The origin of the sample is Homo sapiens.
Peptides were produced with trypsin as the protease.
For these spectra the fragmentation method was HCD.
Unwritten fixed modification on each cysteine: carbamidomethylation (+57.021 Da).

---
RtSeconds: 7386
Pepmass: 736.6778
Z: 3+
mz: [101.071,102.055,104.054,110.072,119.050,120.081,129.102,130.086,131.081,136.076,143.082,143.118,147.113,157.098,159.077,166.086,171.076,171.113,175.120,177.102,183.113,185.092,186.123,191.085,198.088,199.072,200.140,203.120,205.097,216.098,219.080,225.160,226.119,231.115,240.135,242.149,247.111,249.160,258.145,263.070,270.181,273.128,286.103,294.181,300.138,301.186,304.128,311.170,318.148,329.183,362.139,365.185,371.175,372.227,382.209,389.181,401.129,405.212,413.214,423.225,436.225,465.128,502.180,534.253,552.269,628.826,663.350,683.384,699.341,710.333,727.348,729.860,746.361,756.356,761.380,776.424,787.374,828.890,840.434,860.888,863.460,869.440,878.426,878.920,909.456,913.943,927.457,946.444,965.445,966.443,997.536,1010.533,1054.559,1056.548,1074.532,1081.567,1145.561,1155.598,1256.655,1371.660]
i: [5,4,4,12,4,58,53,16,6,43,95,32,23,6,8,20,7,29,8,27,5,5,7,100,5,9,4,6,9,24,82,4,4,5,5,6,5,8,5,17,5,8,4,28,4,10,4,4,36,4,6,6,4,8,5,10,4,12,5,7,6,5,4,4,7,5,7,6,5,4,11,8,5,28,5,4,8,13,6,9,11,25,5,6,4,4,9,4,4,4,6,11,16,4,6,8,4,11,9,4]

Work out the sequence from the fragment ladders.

The neutral mass is 2207.012 Da for the 3+ precursor at m/z 736.6778.

The y series goes from the C-terminus, and its starting value is water plus a proton (19.018):
y1 147.113: +128.095 = K
y2 294.181: +147.068 = F
y3 423.225: +129.044 = E
y4 552.269: +129.044 = E
y5 699.341: +147.072 = F
y6 756.356: +57.015 = G
y7 869.440: +113.084 = L/I
y8 997.536: +128.096 = K
y9 1054.559: +57.023 = G
y10 1155.598: +101.039 = T
y11 1256.655: +101.057 = T
Interval from the last y ion to the full peptide (MH+): 951.36 = a gap, not read here

b series (read from the N-terminus; start 1.007, a proton):
b2 219.080: +218.073 = a gap consistent with A + M(+15.99), or M + S
b3 318.148: +99.068 = V
b4 389.181: +71.033 = A

Joining the ladders at b 389.181 and y 1256.655: 563.19 = a gap, not read here

Partial sequence: (218.073 Da)VA(563.19 Da)TTGKLGFEEFK. L is written for L/I.

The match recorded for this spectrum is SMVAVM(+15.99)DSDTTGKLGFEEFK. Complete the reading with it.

SM accounts for the 218.073 gap (calc. 218.073).
VM(+15.99)DSD accounts for the 563.19 gap (calc. 563.190).
Total: 2207.013 Da calculated, 2207.012 Da from the precursor.

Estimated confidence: firm, 99%
Labelled peaks: 147.113 -> y1 | 294.181 -> y2 | 423.225 -> y3 | 552.269 -> y4 | 699.341 -> y5 | 756.356 -> y6 | 869.440 -> y7 | 997.536 -> y8 | 1054.559 -> y9 | 1155.598 -> y10 | 1256.655 -> y11 | 628.826 -> y11^2+ | 729.860 -> y13^2+ | 787.374 -> y14^2+ | 860.888 -> y15^2+ | 219.080 -> b2 | 318.148 -> b3 | 389.181 -> b4 | 828.890 -> b16^2+ | 129.102 -> y1-18 | 130.086 -> y1-17 | 405.212 -> y3-18 | 534.253 -> y4-18 | 300.138 -> b3-18 | 371.175 -> b4-18 | 191.085 -> a2 | 131.081 -> int TG-28 | 143.118 -> int VA-28 | 159.077 -> int TG | 171.113 -> int VA | 177.102 -> int GF-28 | 186.123 -> int GK | 203.120 -> int MV-28 | 205.097 -> int GF | 231.115 -> int MV | 247.111 -> int VM(+15.99) | 263.070 -> int M(+15.99)D | 270.181 -> int VAV | 362.139 -> int VM(+15.99)D | 465.128 -> int M(+15.99)DSD | 102.055 -> immonium E | 104.054 -> immonium M | 120.081 -> immonium F